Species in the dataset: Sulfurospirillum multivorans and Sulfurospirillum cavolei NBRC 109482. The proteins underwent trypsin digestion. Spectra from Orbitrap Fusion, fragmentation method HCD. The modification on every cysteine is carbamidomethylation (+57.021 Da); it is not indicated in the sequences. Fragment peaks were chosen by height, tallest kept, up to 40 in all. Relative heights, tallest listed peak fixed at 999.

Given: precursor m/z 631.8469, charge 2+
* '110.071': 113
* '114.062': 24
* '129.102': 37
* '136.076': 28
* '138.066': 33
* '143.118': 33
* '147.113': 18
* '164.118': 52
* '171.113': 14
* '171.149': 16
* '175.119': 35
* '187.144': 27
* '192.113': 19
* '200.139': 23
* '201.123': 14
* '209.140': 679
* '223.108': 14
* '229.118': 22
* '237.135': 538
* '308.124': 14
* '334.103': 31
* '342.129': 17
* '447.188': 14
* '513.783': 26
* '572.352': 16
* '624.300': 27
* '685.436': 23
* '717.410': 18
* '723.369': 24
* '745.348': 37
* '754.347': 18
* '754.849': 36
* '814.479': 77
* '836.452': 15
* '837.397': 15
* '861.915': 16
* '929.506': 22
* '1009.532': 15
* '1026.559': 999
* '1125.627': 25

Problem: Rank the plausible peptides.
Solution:
- HVPDEIVNIAR	secure

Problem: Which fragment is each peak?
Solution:
| m/z | ion |
|---|---|
| 110.071 | immonium H |
| 175.119 | y1+ |
| 209.140 | a2+ |
| 237.135 | b2+ |
| 342.129 | internal-PDE |
| 513.783 | y9++ |
| 572.352 | y5+ |
| 685.436 | y6+ |
| 814.479 | y7+ |
| 929.506 | y8+ |
| 1009.532 | y9-NH3+ |
| 1026.559 | y9+ |
| 1125.627 | y10+ |

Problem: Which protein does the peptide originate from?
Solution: Flagellar assembly protein FliH (fliH, A0AA86DYN7, Sulfurospirillum multivorans), residues 53 to 63.

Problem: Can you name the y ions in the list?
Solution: y1, y5, y6, y7, y8, y9 and y10.